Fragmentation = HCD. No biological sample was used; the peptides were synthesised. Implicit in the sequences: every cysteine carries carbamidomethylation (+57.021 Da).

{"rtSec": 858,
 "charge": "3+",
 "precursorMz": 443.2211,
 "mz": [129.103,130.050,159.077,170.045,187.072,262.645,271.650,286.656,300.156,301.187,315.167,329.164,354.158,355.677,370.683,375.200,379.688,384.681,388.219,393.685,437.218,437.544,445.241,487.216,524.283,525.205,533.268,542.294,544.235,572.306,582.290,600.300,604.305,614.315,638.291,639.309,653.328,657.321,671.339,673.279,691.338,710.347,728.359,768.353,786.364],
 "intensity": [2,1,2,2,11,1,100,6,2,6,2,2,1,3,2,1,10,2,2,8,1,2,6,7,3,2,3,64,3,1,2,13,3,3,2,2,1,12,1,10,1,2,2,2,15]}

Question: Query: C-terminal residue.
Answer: Lysine [K].

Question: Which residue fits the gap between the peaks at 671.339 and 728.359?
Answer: The gap comes to 57.020. The residue that fits is glycine (G), residue mass 57.021.

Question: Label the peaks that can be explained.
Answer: y3 +PGK 301.19; y4 +S 388.22; y5 +G 445.24; y6 +P 542.29; y6^2 271.65; y7 +E 671.34; y8 +G 728.36; b5 487.22; b6 +I 600.30; b7 +G 657.32; b7^2 329.16; b8 +E 786.36; b8^2 393.69; y1-H2O 129.10; y6-H2O 524.28; y6-H2O^2 262.65; y7-H2O 653.33; y8-H2O 710.35; y8-H2O^2 355.68; b6-H2O 582.29; b7-H2O 639.31; b8-H2O 768.35; b8-H2O^2 384.68; a6 572.31; parent-H2O^3 437.22; parent-NH3^3 437.54; internal GE-CO 159.08; internal GE 187.07; internal GEI 300.16; internal KGE 315.17

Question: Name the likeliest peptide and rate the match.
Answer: {"GDKGEIGEPGSPGK": "99%"}

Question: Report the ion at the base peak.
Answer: The ion observed at m/z 271.650 is y6^2. It represents the last 6 residues (PGSPGK), charge 2+.

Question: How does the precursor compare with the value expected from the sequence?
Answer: Theoretical m/z = 443.2211, thus error = -0.1 ppm.

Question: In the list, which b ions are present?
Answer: b5, b6, b7 and b8.

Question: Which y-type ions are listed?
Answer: y3, y4, y5, y6, y7 and y8.